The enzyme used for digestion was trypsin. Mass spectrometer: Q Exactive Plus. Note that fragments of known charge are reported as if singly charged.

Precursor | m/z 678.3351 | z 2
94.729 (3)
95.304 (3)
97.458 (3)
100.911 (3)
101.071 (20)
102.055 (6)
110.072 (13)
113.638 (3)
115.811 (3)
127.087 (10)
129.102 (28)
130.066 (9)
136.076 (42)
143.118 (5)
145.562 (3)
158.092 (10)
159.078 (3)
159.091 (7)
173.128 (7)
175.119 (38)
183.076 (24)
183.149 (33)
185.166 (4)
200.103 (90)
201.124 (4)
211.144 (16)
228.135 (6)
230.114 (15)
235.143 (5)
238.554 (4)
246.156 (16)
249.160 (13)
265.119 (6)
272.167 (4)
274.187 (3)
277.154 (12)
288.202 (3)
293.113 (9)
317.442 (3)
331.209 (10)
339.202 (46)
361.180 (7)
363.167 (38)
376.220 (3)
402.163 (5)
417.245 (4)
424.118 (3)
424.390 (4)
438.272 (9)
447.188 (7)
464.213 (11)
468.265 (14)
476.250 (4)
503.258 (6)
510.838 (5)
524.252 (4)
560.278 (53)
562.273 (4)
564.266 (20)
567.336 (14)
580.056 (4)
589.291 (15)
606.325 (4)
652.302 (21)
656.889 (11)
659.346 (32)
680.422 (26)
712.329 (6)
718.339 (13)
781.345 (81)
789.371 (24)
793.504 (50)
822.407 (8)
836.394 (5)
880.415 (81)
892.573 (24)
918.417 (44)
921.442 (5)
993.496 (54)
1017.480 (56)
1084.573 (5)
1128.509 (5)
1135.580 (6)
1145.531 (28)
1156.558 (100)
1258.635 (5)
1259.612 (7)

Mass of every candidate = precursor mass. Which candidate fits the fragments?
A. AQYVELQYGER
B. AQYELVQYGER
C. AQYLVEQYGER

Pick C, AQYLVEQYGER. Number of matched b and y ions: 8 for A, 8 for B and 11 for C.

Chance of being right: 0.99
Peaks accounted for: 175.119: y(1); 361.180: y(3); 524.252: y(4); 652.302: y(5); 781.345: y(6); 880.415: y(7); 993.496: y(8); 1156.558: y(9); 200.103: b(2); 363.167: b(3); 476.250: b(4); 158.092: y(1)-NH3; 183.076: b(2)-NH3; 249.160: YL-CO internal; 277.154: YL internal; 376.220: YLV internal; 101.071: Q immonium; 102.055: E immonium; 136.076: Y immonium